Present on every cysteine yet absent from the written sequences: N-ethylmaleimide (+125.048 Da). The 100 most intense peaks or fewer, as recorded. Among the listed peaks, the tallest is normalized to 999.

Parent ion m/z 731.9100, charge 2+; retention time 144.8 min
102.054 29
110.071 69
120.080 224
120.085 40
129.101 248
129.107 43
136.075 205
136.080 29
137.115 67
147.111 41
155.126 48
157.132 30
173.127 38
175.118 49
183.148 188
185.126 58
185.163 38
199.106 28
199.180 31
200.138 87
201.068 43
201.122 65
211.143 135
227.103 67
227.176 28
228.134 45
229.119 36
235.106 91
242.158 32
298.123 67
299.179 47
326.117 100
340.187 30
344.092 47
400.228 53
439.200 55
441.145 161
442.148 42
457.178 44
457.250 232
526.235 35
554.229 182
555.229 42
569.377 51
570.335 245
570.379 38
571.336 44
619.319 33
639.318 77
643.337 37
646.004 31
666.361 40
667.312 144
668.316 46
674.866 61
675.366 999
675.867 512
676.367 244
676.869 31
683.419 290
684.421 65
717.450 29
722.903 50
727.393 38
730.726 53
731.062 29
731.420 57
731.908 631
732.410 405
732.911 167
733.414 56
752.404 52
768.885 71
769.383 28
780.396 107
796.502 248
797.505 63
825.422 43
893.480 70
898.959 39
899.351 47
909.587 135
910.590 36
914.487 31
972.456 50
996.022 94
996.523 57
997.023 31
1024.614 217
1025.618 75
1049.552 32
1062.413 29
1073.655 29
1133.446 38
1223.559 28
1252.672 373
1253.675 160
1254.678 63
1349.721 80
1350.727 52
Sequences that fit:
  LPCDLLILGTGSK(+8): 99%
Calculated monoisotopic mass: 1461.7993 Da
Precursor mass error: +4.2 ppm
Intensity explained: 74%
Backbone bonds with an ion: 12 of 12
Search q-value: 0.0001
Neutral mass: 1461.805 Da
Order taken from the database: none
Fragment assignments: 137.115 y1-H2O, 155.126 y1, 183.148 a2, 199.180 LL-CO internal, 201.122 DL-CO internal, 211.143 b2, 227.176 LL internal, 229.119 DL internal, 242.158 y2, 298.123 PC-CO internal, 299.179 y3, 326.117 PC internal, 344.092 CD internal, 400.228 y4, 439.200 b3, 441.145 PCD internal, 442.148 PCD internal isotope, 457.178 CDL internal, 457.250 y5, 526.235 a4, 554.229 b4, 555.229 b4 isotope, 570.335 y6, 571.336 y6 isotope, 639.318 a5, 666.361 y12-H2O(2+), 667.312 b5, 668.316 b5 isotope, 675.366 y12(2+), 675.867 y12(2+) isotope, 676.367 y12(2+) 2nd isotope, 676.869 y12(2+) 3rd isotope, 683.419 y7, 684.421 y7 isotope, 722.903 prec-H2O(2+), 731.908 prec(2+), 732.410 prec(2+) isotope, 732.911 prec(2+) 2nd isotope, 733.414 prec(2+) 3rd isotope, 752.404 a6, 780.396 b6, 796.502 y8, 797.505 y8 isotope, 893.480 b7, 909.587 y9, 910.590 y9 isotope, 1024.614 y10, 1025.618 y10 isotope, 1252.672 y11, 1253.675 y11 isotope, 1254.678 y11 2nd isotope, 1349.721 y12, 1350.727 y12 isotope

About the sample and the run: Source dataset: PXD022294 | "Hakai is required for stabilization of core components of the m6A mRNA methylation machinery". The sample was sourced from Drosophila melanogaster. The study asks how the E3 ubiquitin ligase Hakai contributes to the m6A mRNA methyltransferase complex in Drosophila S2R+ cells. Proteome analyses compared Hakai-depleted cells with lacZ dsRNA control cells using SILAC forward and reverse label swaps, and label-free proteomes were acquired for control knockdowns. Experimental condition: strain: S2R+; material: cells; silac mix: Hakai knockdown (heavy) vs lacZ control knockdown (light), forward. The protease here was trypsin. Data were collected with HCD fragmentation on Q Exactive Plus.